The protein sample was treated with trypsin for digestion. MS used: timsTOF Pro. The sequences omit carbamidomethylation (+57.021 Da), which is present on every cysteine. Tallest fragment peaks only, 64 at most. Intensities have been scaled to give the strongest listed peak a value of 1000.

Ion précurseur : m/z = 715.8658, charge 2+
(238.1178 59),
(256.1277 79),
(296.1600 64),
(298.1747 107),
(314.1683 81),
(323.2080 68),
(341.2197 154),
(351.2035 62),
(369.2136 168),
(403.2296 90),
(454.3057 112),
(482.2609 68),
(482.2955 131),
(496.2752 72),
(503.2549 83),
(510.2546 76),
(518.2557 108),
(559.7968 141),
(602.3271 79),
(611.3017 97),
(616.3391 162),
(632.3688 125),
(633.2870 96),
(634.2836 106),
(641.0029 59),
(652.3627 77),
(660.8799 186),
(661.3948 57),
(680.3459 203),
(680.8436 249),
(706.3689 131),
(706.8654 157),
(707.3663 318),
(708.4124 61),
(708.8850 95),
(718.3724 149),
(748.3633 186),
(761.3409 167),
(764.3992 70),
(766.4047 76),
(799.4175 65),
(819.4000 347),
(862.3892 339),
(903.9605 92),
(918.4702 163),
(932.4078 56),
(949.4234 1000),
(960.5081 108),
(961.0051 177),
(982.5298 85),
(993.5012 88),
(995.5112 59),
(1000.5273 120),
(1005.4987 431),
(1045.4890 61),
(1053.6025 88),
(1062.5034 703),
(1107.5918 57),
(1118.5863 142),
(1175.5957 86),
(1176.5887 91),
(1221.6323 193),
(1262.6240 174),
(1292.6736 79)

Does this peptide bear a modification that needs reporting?
Negative.

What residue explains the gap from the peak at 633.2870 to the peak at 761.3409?
Subtraction gives 128.0539, which matches the residue mass of glutamine (Q) (128.0586).

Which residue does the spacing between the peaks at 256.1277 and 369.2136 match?
The distance between the peaks is 113.0859, which fits the residue mass of leucine or isoleucine (L/I), 113.0841.

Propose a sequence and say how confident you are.
APSILSTQDDIDR
Chance of being right: 99%

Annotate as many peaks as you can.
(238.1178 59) b3-H2O,
(256.1277 79) b3,
(296.1600 64) none,
(298.1747 107) PSI internal,
(314.1683 81) none,
(323.2080 68) none,
(341.2197 154) a4,
(351.2035 62) b4-H2O,
(369.2136 168) b4,
(403.2296 90) y3,
(454.3057 112) a5,
(482.2609 68) none,
(482.2955 131) b5,
(496.2752 72) none,
(503.2549 83) none,
(510.2546 76) none,
(518.2557 108) y4,
(559.7968 141) none,
(602.3271 79) none,
(611.3017 97) none,
(616.3391 162) none,
(632.3688 125) none,
(633.2870 96) y5,
(634.2836 106) none,
(641.0029 59) none,
(652.3627 77) b7-H2O,
(660.8799 186) none,
(661.3948 57) none,
(680.3459 203) y12++,
(680.8436 249) y12++ 13C,
(706.3689 131) none,
(706.8654 157) none,
(707.3663 318) none,
(708.4124 61) none,
(708.8850 95) none,
(718.3724 149) none,
(748.3633 186) none,
(761.3409 167) y6,
(764.3992 70) none,
(766.4047 76) none,
(799.4175 65) none,
(819.4000 347) none,
(862.3892 339) y7,
(903.9605 92) none,
(918.4702 163) none,
(932.4078 56) y8-NH3,
(949.4234 1000) y8,
(960.5081 108) none,
(961.0051 177) none,
(982.5298 85) none,
(993.5012 88) none,
(995.5112 59) none,
(1000.5273 120) none,
(1005.4987 431) none,
(1045.4890 61) y9-NH3,
(1053.6025 88) none,
(1062.5034 703) y9,
(1107.5918 57) none,
(1118.5863 142) none,
(1175.5957 86) y10,
(1176.5887 91) y10 13C,
(1221.6323 193) none,
(1262.6240 174) y11,
(1292.6736 79) none

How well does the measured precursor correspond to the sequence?
The theoretical value, m/z 715.8597, yields a relative error of +8.5 ppm.